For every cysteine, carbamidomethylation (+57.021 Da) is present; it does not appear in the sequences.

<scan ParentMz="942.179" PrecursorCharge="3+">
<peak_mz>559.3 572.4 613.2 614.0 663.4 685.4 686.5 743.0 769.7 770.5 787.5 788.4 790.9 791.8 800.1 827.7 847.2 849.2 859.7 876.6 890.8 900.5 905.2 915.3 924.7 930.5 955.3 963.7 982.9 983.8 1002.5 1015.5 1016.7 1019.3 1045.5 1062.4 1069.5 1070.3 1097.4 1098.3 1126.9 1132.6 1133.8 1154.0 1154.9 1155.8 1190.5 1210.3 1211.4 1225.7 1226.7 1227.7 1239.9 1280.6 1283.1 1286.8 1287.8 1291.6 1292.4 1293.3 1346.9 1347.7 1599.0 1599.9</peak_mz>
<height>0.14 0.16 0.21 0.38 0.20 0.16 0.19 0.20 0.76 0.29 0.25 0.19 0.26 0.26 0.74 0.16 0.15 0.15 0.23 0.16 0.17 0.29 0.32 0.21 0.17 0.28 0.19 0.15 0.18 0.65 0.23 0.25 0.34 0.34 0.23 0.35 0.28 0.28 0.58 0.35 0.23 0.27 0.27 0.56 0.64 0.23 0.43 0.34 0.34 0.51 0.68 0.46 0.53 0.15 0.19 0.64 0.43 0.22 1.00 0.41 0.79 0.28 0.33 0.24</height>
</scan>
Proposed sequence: LQYLIDLGRVDPSQ(deam)PIDLTQLVNGR (prob. 50%); LQYLIDLGRVDPSQPIDLTQLVN(deam)GR (prob. 30%); anything else (prob. 20%)
Interpreted peaks (best match):
686.5	y6
769.7	y14^2+ or y21^3+
787.5	y7
827.7	y15^2+
849.2	b15^2+
859.7	b7
900.5	y8
955.3	y17^2+
983.8	y18^2+
1015.5	y9
1019.3	b18^2+
1070.3	b19^2+
1097.4	y20^2+
1154.0	y21^2+
1190.5	b21^2+
1225.7	y11
1239.9	b22^2+
1286.8	b11
1287.8	b11 M+1
1292.4	y23^2+

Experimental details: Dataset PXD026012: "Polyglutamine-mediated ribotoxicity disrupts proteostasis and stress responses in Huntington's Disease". Organisms in this study: Homo sapiens and Mus musculus. Experimental condition: method: CID, ion trap MS/MS peak list (MaxQuant). Proteins were cut into peptides with trypsin. The fragment scans are low resolution (about ±0.5 m/z).